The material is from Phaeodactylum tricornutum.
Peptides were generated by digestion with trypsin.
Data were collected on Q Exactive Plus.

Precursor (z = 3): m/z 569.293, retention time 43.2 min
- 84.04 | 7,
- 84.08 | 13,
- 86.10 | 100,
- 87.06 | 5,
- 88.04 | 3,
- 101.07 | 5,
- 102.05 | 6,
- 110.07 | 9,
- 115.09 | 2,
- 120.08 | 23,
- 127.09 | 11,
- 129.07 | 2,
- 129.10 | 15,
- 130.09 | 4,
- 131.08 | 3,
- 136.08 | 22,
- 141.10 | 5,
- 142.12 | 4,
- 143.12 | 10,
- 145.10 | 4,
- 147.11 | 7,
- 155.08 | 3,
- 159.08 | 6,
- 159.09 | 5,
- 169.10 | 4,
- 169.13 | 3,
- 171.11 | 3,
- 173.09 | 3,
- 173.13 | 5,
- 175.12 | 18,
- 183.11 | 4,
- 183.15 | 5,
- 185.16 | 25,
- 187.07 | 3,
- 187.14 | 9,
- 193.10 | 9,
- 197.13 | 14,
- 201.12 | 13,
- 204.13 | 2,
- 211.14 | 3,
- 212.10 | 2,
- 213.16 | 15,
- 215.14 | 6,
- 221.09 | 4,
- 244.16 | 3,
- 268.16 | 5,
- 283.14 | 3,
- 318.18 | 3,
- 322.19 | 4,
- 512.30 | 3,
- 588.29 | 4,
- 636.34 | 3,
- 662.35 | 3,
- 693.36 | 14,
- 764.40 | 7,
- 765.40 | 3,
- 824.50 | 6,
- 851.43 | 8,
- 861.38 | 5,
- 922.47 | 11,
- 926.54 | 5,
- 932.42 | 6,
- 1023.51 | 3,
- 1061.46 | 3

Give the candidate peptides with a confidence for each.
{"LVLVGYEAGSEHEFR": "secure, 99%"}

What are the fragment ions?
86.10: L/I immonium; 185.16: a2; 120.08: F immonium; 136.08: Y immonium; 175.12: y1; 213.16: b2; 110.07: H immonium; 193.10: internal GY-CO; 84.04: E-H2O immonium; 102.05: E immonium; 932.42: y8; 861.38: y7; 101.07: internal AG-CO; 588.29: y4; 221.09: internal GY; 322.19: y2; 1061.46: y9; 129.07: internal AG

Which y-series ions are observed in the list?
y1, y2, y4, y7, y8 and y9.

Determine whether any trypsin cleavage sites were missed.
No site was missed.